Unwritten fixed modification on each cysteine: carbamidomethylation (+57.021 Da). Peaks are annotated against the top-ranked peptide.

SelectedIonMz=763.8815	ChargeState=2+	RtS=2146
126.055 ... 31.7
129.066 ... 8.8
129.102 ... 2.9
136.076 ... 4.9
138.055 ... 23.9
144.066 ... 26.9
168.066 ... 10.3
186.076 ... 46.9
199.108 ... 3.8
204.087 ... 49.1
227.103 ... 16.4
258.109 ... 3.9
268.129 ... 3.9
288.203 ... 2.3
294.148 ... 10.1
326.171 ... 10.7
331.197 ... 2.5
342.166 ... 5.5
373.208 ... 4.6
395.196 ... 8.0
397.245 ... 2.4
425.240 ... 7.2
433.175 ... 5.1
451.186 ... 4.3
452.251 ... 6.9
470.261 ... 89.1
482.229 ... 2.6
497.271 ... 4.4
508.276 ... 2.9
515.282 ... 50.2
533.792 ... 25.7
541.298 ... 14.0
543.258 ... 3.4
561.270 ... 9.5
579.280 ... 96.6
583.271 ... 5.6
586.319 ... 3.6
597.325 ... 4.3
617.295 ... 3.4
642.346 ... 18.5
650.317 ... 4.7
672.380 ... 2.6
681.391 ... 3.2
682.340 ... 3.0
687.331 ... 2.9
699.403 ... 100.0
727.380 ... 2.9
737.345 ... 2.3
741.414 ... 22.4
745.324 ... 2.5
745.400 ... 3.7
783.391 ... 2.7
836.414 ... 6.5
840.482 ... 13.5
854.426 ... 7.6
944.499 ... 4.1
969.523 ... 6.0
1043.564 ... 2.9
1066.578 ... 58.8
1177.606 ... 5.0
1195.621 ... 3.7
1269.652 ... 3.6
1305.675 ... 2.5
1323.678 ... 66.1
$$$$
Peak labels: [(470.261, "y4"), (1323.678, "Y0"), (1066.578, "y10"), (204.087, "oxonium HexNAc"), (186.076, "oxonium HexNAc-H2O"), (144.066, "oxonium HexNAc fragment"), (533.792, "y10^2"), (138.055, "oxonium HexNAc fragment"), (741.414, "y7"), (642.346, "y6"), (227.103, "internal-EP"), (541.298, "y5"), (840.482, "y8"), (326.171, "internal-PEV"), (168.066, "oxonium HexNAc-2H2O"), (129.066, "b2"), (854.426, "b9"), (425.240, "internal-PEVV"), (452.251, "y4-H2O"), (836.414, "b9-H2O"), (969.523, "y9"), (583.271, "b6"), (1177.606, "y11-H2O"), (373.208, "y3"), (597.325, "internal-PEVVTA"), (258.109, "b3"), (199.108, "internal-EP-CO"), (1195.621, "y11"), (682.340, "b7"), (129.102, "y1-H2O"), (783.391, "b8")]
Matches:
1. GAEPEVVT[+203.0794]APPEK - 0.90
Modifications: O-linked sugar of composition HexNAc1 on T8 | Formula: C66H107N15O26 | Precursor mass error: -1.8 ppm | Protein match: Latent-transforming growth factor beta-binding protein 1 (Ltbp1, Q8CG19) | Organism: Mus musculus | Stretches of unproven order: G1-A2, P11-K13

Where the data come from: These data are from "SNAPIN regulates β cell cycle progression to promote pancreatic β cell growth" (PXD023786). Sample species: Mus musculus. Conditions of this sample: strain: Min6; material: pancreatic beta cell line cells; treatment: anti-Flag pull-down; extract: Flag immunoprecipitation eluate. Enzyme: trypsin. Peptides were fragmented with HCD and the spectra were recorded on Orbitrap Fusion Lumos.